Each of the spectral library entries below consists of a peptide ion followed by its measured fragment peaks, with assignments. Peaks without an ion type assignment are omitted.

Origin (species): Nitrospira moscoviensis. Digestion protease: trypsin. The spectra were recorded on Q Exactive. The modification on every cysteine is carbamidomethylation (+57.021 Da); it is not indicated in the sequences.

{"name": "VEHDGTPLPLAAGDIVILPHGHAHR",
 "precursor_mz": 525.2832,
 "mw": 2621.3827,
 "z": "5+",
 "data": [[244.091, 16.0, "internal AGD"], [282.179, 21.5, "internal PLA"], [286.138, 12.9, "internal GDI"], [315.128, 14.4, "internal AAGD"], [357.677, 47.9, "y6²⁺"], [359.661, 15.0, "b7-H2O²⁺"], [368.665, 15.5, "b7²⁺"], [406.205, 100.0, "y7²⁺"], [462.749, 22.0, "y8²⁺"], [473.733, 9.2, "b9²⁺"], [519.292, 29.1, "y9²⁺"], [520.273, 11.7, "y4"], [568.827, 15.3, "y10²⁺"], [569.326, 17.0, "y10²⁺ iso1"], [577.294, 42.1, "y5"], [621.261, 22.9, "b6-H2O"], [639.271, 44.0, "b6"], [714.355, 15.3, "y6"], [782.426, 11.3, "y15²⁺"], [811.401, 90.4, "y7"], [849.406, 27.8, "b8"], [924.484, 19.6, "y8"], [1037.582, 16.4, "y9"]]}
Assignment confidence: very high

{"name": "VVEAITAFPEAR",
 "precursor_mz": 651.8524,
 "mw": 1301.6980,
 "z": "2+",
 "data": [[102.054, 15.0, "immonium E"], [157.134, 12.4, "internal AI-CO"], [171.148, 100.0, "a2"], [175.118, 73.6, "y1"], [185.128, 15.5, "internal AI"], [199.143, 93.1, "b2"], [201.086, 22.0, "internal EA"], [215.138, 17.0, "internal IT"], [229.119, 10.6, "internal VE"], [246.155, 39.6, "y2"], [298.139, 11.8, "internal PEA"], [300.155, 15.0, "internal VEA"], [328.186, 38.1, "b3"], [399.221, 30.4, "b4"], [455.222, 25.8, "y4-NH3"], [472.248, 37.2, "y4"], [619.313, 40.0, "y5"], [690.356, 52.7, "y6"], [791.392, 77.0, "y7"], [904.473, 42.4, "y8"], [975.508, 29.0, "y9"], [1104.570, 21.6, "y10"]]}
Assignment confidence: very high

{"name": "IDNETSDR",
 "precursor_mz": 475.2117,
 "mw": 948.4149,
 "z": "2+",
 "data": [[84.045, 1.2, "immonium E-H2O"], [86.097, 100.0, "immonium L/I"], [87.055, 5.7, "immonium N"], [88.040, 2.0, "immonium D"], [112.087, 2.1, "immonium R-NH3"], [158.092, 2.7, "y1-NH3"], [175.118, 20.6, "y1"], [201.123, 11.3, "a2"], [216.097, 1.2, "internal NE-CO"], [226.082, 1.8, "internal NE-H2O"], [229.117, 11.3, "b2"], [230.076, 2.3, "internal DN"], [244.092, 2.3, "internal NE"], [273.118, 1.3, "y2-NH3"], [290.145, 1.7, "y2"], [360.148, 1.2, "y3-NH3"], [377.176, 5.6, "y3"], [478.223, 13.7, "y4"], [589.252, 2.1, "y5-H2O"], [607.266, 5.3, "y5"], [704.278, 2.8, "y6-NH3"], [721.308, 14.5, "y6"], [819.310, 3.8, "y7-NH3"], [836.334, 13.9, "y7"]]}
Assignment confidence: very high

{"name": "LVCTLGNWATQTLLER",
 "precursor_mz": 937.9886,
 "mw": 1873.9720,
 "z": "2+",
 "data": [[133.042, 38.4, "immonium C(cam)"], [159.090, 19.6, "immonium W"], [175.118, 39.4, "y1"], [185.163, 37.0, "a2"], [213.158, 36.1, "b2"], [234.089, 10.1, "internal CT-CO"], [244.074, 26.8, "internal CT-H2O"], [262.085, 26.7, "internal CT"], [304.159, 14.3, "y2"], [373.188, 17.0, "b3"], [417.241, 13.7, "y3"], [530.322, 9.8, "y4"], [631.374, 17.5, "y5"], [860.471, 26.0, "y7"], [931.521, 58.3, "y8"], [1117.594, 49.2, "y9"], [1213.638, 11.1, "y10-H2O"], [1231.616, 15.9, "y10"], [1288.662, 100.0, "y11"], [1401.742, 26.8, "y12"], [1502.773, 17.7, "y13"]]}
Assignment confidence: very high

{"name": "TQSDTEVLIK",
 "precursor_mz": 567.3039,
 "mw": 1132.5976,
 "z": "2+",
 "data": [[84.045, 10.9, "immonium E-H2O"], [84.081, 11.5, "immonium K-NH3"], [86.097, 100.0, "immonium L/I"], [102.054, 10.6, "immonium E"], [129.101, 20.5, "y1-H2O"], [130.086, 13.5, "y1-NH3"], [147.113, 33.9, "y1"], [230.113, 39.6, "b2"], [260.196, 11.4, "y2"], [373.278, 12.9, "y3"], [415.144, 16.1, "b4-NH3"], [472.344, 10.8, "y4"], [904.489, 18.4, "y8"]]}
Assignment confidence: very high